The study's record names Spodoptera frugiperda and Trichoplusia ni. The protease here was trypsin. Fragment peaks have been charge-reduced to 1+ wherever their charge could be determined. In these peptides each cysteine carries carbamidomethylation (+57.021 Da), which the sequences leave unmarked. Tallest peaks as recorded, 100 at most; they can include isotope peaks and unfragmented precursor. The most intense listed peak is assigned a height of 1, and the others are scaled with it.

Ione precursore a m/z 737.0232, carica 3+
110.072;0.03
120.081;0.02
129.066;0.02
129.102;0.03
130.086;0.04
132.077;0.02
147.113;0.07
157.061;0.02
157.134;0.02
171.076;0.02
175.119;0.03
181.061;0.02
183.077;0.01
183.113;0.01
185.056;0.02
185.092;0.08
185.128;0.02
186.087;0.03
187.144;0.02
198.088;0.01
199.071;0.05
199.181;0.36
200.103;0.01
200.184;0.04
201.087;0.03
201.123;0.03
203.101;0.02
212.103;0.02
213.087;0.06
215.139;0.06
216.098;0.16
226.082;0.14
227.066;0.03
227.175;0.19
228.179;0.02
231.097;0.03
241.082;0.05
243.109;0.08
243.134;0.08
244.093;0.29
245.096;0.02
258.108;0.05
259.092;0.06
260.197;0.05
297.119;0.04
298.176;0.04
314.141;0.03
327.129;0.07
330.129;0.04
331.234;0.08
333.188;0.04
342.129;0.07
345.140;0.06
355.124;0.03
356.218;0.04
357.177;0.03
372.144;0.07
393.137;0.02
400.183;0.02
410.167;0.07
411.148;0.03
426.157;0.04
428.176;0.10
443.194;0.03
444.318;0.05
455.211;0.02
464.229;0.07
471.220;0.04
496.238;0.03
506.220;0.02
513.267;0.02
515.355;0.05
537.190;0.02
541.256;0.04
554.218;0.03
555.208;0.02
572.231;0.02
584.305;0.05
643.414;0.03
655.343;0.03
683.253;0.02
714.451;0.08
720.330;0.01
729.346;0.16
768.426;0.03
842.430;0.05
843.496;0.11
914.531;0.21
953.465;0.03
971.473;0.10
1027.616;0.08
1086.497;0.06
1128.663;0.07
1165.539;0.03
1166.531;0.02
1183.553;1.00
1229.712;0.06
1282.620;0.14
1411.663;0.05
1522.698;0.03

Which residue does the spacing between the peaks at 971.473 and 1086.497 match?
A difference of 115.024 is observed; it matches aspartate (D), residue mass 115.027.

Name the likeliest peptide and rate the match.
ILEEANQEVPDELHQMASR, 0.99

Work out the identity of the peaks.
1183.553 y10, 199.181 a2, 227.175 b2, 729.346 y6, 1282.620 y11, 971.473 y8, 342.129 internal PDE, 464.229 y4, 1086.497 y9, 842.430 y7, 1411.663 y12, 356.218 b3, 333.188 y3, 200.184 a2 M+1, 471.220 internal NQEV, 330.129 internal EEA, 1165.539 y10-H2O, 110.072 immonium H, 1522.698 y13-NH3, 175.119 y1, 357.177 internal QEV, 953.465 y8-H2O, 455.211 internal PDEL, 228.179 b2 M+1, 720.330 internal PDELHQ

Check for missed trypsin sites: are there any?
No, none.

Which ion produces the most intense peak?
Peak at m/z 1183.553, assigned y10: the last 10 residues (PDELHQMASR), charge 1+.